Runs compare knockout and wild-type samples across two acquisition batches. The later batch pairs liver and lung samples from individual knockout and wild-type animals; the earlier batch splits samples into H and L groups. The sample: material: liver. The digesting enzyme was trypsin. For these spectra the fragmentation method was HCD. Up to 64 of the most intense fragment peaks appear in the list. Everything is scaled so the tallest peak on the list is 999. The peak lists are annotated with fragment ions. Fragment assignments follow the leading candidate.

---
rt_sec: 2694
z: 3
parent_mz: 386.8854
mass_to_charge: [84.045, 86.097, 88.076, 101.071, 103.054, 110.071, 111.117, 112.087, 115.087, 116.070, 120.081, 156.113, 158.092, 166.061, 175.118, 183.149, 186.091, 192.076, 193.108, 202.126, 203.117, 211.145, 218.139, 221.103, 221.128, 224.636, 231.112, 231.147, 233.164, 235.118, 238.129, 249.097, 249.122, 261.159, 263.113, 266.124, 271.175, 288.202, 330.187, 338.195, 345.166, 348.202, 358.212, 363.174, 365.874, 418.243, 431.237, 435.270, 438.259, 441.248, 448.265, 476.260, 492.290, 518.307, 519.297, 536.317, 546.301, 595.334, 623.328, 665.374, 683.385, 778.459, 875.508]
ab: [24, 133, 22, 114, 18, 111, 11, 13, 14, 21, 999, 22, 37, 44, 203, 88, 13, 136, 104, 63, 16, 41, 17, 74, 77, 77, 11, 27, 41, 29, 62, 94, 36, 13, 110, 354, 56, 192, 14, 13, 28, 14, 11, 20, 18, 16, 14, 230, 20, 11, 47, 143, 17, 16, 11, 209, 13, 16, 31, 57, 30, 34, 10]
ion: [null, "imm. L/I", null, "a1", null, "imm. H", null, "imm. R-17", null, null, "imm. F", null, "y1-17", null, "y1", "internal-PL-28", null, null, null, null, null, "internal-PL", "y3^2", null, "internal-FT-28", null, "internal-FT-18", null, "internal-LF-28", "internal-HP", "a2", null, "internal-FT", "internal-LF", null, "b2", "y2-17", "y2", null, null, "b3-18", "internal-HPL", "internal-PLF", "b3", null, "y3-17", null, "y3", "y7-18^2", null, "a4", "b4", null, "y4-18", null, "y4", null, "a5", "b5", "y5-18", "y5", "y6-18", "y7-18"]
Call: (cam)-AHPLFTFLR
Confidence: 0.60
Lower-ranked matches: AH(cam)PLFTFLR (confidence 0.15)
Positional isomers that this scan does not fully resolve.